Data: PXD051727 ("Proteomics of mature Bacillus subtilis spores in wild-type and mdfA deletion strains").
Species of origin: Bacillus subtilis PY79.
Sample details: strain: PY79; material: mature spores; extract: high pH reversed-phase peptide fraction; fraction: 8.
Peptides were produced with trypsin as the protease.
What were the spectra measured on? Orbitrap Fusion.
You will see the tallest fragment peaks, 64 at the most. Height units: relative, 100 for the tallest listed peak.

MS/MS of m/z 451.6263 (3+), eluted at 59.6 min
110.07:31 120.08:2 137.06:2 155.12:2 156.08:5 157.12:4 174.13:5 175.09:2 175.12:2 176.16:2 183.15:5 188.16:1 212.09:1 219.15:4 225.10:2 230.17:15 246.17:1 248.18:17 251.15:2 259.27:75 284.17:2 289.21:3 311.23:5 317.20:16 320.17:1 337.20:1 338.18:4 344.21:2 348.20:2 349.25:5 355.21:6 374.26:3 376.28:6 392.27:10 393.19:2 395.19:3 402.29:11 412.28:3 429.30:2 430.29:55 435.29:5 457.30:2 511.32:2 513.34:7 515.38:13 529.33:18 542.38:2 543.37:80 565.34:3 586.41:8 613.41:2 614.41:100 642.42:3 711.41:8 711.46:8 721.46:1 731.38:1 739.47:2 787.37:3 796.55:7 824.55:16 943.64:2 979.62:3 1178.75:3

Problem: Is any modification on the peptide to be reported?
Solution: Yes, report a TMT 6/10/11-plex tag on the N-terminus, oxidation on H7 and a TMT 6/10/11-plex tag on K8.

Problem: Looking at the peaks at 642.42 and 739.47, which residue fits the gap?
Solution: The gap is 97.05, which matches proline (P), residue mass 97.05.

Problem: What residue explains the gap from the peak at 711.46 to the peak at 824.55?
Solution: Gap: 113.09 | Match: leucine or isoleucine (L/I) | Residue mass: 113.08

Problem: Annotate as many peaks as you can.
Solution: y1+ +K[TMT6plex] 376.28, y2+ +H[Oxidation] 529.33, y3+ +L 642.42, y4+ +P 739.47, b1+ +[TMT6plex]-S 317.20, b2+ +L 430.29, b3+ +L 543.37, b4+ +A 614.41, b5+ +P 711.46, b6+ +L 824.55, y2-H2O+ 511.32, y4-H2O+ 721.46, b2-H2O+ 412.28, a1+ 289.21, a2+ 402.29, a3+ 515.38, a4+ 586.41, a6+ 796.55, imm H 110.07, whole tag 230.17

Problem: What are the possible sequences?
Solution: [TMT6plex]-SLLAPLH[Oxidation]K[TMT6plex]
Assignment confidence: high

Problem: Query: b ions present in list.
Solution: b1, b2, b3, b4, b5 and b6.

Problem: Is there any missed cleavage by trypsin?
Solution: Zero missed sites.

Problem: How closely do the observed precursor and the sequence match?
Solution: Theoretical m/z 451.6270; mass error -1.7 ppm.

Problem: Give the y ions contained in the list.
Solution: y1, y2, y3 and y4.